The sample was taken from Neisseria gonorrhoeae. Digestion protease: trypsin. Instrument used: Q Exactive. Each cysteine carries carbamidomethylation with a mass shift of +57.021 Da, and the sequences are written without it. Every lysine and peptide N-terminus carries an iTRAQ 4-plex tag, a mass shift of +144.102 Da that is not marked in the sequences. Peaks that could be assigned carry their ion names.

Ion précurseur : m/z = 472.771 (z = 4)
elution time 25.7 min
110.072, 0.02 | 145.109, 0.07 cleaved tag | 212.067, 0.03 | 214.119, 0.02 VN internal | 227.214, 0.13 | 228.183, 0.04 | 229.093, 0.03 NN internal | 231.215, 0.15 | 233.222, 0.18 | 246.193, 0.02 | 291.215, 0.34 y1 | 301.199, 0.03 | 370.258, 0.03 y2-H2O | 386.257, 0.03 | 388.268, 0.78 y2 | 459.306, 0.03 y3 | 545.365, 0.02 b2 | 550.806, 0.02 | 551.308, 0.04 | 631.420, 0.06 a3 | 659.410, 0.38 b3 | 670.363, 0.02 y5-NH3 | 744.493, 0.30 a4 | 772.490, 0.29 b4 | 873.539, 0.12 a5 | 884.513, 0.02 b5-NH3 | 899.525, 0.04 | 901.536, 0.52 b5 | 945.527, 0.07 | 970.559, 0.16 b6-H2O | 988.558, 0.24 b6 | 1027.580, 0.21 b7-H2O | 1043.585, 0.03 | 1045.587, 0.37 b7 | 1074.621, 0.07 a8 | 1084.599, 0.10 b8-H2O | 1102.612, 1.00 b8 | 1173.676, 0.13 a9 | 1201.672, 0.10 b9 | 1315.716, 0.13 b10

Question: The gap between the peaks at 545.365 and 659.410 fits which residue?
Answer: Here the gap is 114.045, a match for asparagine (N) with its residue mass of 114.043.

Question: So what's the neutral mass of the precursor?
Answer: 1887.055 Da, which is the difference m/z − 1.00728 multiplied by 4.

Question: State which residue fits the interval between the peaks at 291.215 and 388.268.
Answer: The distance between the peaks is 97.053, which fits the residue mass of proline (P), 97.053.

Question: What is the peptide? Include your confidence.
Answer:
1. KQNLESGGVNNAPK [99%]